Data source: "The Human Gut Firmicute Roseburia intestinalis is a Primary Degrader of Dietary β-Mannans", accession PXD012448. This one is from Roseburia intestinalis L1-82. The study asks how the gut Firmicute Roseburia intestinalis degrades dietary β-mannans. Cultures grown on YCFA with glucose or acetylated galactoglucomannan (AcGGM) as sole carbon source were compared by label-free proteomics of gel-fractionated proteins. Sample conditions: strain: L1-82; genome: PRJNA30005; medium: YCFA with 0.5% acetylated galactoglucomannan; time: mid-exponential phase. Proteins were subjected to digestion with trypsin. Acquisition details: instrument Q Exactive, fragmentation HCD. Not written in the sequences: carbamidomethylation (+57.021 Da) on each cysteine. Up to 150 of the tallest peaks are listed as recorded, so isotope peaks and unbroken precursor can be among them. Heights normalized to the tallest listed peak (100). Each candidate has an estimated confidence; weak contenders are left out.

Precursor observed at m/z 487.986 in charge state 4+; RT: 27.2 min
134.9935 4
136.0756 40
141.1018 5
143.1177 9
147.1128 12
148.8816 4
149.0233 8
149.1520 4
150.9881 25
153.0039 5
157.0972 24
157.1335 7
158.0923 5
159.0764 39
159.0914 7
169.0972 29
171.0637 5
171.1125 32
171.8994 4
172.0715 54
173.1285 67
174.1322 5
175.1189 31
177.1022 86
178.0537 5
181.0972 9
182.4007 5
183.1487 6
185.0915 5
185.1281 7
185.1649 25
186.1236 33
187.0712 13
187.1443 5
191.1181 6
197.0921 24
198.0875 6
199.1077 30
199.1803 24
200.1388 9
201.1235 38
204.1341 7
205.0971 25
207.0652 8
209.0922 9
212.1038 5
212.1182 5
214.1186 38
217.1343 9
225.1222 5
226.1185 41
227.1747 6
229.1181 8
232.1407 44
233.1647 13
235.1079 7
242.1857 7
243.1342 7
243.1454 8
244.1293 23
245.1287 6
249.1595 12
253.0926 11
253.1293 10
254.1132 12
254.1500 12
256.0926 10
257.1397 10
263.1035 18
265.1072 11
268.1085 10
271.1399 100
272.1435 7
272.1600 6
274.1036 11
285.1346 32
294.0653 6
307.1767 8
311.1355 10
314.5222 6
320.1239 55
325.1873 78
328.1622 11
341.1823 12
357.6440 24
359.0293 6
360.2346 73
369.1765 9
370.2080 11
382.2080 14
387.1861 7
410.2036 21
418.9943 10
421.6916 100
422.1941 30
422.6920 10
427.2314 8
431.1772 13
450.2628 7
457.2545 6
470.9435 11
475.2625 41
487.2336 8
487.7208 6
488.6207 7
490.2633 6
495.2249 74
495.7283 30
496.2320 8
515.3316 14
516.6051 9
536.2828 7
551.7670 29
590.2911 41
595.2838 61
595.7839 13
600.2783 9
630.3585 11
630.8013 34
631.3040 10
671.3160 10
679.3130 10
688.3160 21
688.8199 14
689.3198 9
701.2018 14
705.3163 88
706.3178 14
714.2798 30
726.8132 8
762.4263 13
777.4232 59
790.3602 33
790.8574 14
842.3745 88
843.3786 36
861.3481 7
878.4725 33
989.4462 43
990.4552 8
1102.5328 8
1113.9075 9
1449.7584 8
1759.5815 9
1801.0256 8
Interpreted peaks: 147.11 -> y1 +K; 360.23 -> y3 +GR; 475.26 -> y4 +D; 159.09 -> y4³⁺; 590.29 -> y5 +D; 705.32 -> y6 +D; 842.37 -> y7 +H; 421.69 -> y7²⁺; 989.45 -> y8 +F; 495.22 -> y8²⁺; 1102.53 -> y9 +L; 551.77 -> y9²⁺; 595.28 -> y10²⁺ +S; 630.80 -> y11²⁺ +A; 688.32 -> y12²⁺ +D; 790.36 -> y14²⁺ +GF; 214.12 -> b2 +VN; 271.14 -> b3 +G; 370.21 -> b4 +V; 427.23 -> b5 +G; 457.25 -> y4-H2O; 679.31 -> y12-H2O²⁺; 197.09 -> b2-NH3; 253.13 -> b3-H2O; 254.11 -> b3-NH3; 410.20 -> b5-NH3; 671.32 -> b7-H2O; 186.12 -> a2; 243.15 -> a3; 157.10 -> internal-GV; 159.08 -> internal-AS; 172.07 -> internal-NG; 173.13 -> internal-SL-CO; 177.10 -> internal-GF-CO; 187.07 -> internal-DA; 201.12 -> internal-SL; 205.10 -> internal-GF; 235.11 -> internal-FD-CO; 253.09 -> internal-HD; 254.15 -> internal-ASL-H2O; 256.09 -> internal-DAS-H2O; 257.14 -> internal-FH-CO; 263.10 -> internal-FD; 272.16 -> internal-ASL; 274.10 -> internal-DAS; 285.13 -> internal-FH; 320.12 -> internal-GFD; 328.16 -> internal-NGVG; 387.19 -> internal-DASL; 174.13 -> internal-SL-CO isotope; 272.14 -> b3 isotope; 422.19 -> y7²⁺ isotope; 422.69 -> y7²⁺ 2nd isotope; 495.73 -> y8²⁺ isotope; 496.23 -> y8²⁺ 2nd isotope; 595.78 -> y10²⁺ isotope; 631.30 -> y11²⁺ isotope; 688.82 -> y12²⁺ isotope; 689.32 -> y12²⁺ 2nd isotope; 706.32 -> y6 isotope; 790.86 -> y14²⁺ isotope; 843.38 -> y7 isotope; 990.46 -> y8 isotope
Call: VNGVGFDASLFHDDDGRK
Conf.: 99%
Formula: C84H125N25O29 | Theoretical neutral mass: 1947.9075 Da | Intensity explained: 62% | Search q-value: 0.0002 | Source protein: Beta-xylosidase (xynB_2, C7GHZ8) | Position in protein: 122-139 | Taxon: Roseburia intestinalis | Measured neutral mass: 1947.915 Da | Stretches of unproven order: V1-N2, G16-R17